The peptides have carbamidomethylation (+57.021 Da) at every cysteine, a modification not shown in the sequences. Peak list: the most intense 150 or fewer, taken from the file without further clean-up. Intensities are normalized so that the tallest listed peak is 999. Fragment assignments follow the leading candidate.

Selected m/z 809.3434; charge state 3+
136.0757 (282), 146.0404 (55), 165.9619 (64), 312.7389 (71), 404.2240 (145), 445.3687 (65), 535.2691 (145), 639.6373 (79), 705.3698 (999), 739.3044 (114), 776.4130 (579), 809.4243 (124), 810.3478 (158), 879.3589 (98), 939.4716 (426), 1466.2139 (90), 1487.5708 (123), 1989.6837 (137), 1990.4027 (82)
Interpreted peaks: 136.0757 imm Y; 404.2240 y3; 535.2691 y4; 705.3698 y6; 739.3044 b7; 776.4130 y7; 879.3589 b9-H2O; 939.4716 y8; 1487.5708 b15
Candidate: HSLNGDDASGSDSDEYAGLMTQR, probability 90%
Formula: C96H148N30O42S
Monoisotopic mass: 2425.0088 Da
Intensity explained: 76%
Backbone bonds with an ion: 6 of 22
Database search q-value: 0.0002
Measured neutral mass: 2425.008 Da
Residues whose order the peaks leave open: H1-D7, A8-E15, G18-L19, T21-R23

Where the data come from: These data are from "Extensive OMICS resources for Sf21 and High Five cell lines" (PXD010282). The study covers Spodoptera frugiperda and Trichoplusia ni. Sample details: strain: High Five; material: cells; extract: tryptic peptides, high pH reversed-phase prefractionated; method: MaxQuant Andromeda peak list, HCD FTMS. The proteins were cleaved with trypsin. Note that fragments of known charge are reported as if singly charged.